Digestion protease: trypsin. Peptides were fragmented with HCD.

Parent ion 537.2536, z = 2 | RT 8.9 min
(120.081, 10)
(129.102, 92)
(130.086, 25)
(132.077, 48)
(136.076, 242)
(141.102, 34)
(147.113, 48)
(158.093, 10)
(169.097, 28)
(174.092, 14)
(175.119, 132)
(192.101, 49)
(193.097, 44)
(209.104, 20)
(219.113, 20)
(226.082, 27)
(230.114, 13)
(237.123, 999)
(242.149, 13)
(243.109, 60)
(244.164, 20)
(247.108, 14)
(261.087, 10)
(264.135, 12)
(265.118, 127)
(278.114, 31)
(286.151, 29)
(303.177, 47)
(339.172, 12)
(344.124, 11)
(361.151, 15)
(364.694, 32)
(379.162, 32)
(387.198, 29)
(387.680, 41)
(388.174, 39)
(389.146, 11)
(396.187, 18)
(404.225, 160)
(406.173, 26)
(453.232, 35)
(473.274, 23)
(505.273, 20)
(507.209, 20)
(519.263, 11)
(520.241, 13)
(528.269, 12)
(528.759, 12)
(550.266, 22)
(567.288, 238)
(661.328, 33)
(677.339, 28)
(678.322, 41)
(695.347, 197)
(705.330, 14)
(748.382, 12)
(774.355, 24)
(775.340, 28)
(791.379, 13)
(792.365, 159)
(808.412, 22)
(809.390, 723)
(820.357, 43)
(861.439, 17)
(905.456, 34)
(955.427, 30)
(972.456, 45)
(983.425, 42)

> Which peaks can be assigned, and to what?
136.076	Y immonium
158.093	y1-NH3+
175.119	y1+
230.114	TQ internal
237.123	a2+
243.109	NQ internal
247.108	b2-H2O+
265.118	b2+
278.114	YN internal
286.151	y2-NH3+
303.177	y2+
339.172	y5-H2O++
361.151	b3-H2O+
379.162	b3+
387.198	y3-NH3+
404.225	y3+
406.173	YNQ internal
550.266	y4-NH3+
567.288	y4+
677.339	y5-H2O+
678.322	y5-NH3+
695.347	y5+
791.379	y6-H2O+
792.365	y6-NH3+
809.390	y6+
955.427	y7-NH3+
972.456	y7+

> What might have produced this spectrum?
- TYNQYTQR (confident, 99%)

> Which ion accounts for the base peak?
m/z 237.123 = a2+; the first 2 residues (TY), charge 1+, minus CO.